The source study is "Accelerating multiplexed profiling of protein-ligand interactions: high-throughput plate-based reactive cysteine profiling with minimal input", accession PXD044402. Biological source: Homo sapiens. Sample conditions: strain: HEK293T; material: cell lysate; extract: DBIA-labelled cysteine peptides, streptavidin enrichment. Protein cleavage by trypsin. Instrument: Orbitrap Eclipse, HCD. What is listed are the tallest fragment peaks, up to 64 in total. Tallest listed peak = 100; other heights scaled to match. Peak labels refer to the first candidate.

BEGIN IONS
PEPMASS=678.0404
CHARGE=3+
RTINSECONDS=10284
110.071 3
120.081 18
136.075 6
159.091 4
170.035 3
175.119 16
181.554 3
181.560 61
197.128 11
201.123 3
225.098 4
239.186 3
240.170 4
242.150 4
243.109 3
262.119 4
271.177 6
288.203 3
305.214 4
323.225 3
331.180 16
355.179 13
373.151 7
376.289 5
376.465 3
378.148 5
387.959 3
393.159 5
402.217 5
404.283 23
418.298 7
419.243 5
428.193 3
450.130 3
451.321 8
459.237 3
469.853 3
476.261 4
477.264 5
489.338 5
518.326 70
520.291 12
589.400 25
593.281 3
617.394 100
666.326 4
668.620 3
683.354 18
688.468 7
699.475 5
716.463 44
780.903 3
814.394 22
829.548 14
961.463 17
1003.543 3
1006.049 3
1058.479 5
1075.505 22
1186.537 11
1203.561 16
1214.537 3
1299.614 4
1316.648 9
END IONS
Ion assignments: 175.119 (y1 +R), 288.203 (y2 +L), 419.243 (y3 +M), 520.291 (y4 +T), 683.354 (y5 +Y), 814.394 (y6 +M), 961.463 (y7 +F), 1075.505 (y8 +N), 1203.561 (y9 +Q), 1316.648 (y10 +L), 404.283 (b1 +[TMTpro]-V), 518.326 (b2 +N), 617.394 (b3 +V), 716.463 (b4 +V), 829.548 (b5 +L), 271.177 (y2-NH3), 402.217 (y3-NH3), 666.326 (y5-NH3), 1058.479 (y8-NH3), 1186.537 (y9-NH3), 593.281 (y9-H2O²⁺), 1299.614 (y10-NH3), 376.289 (a1), 589.400 (a3), 688.468 (a4), 242.150 (internal-LQ), 243.109 (internal-QN), 262.119 (internal-NF), 393.159 (internal-NFM), 120.081 (imm F), 136.075 (imm Y), 305.214 (cleaved tag)
Ranking:
* [TMTpro]-VNVVLQNFMYTMLR (firm, 99%)
Modified residues: a TMTpro tag on the N-terminus | Calculated mass: 2031.0970 Da | Cleavages seen: 13 of 13 | Organism: Homo sapiens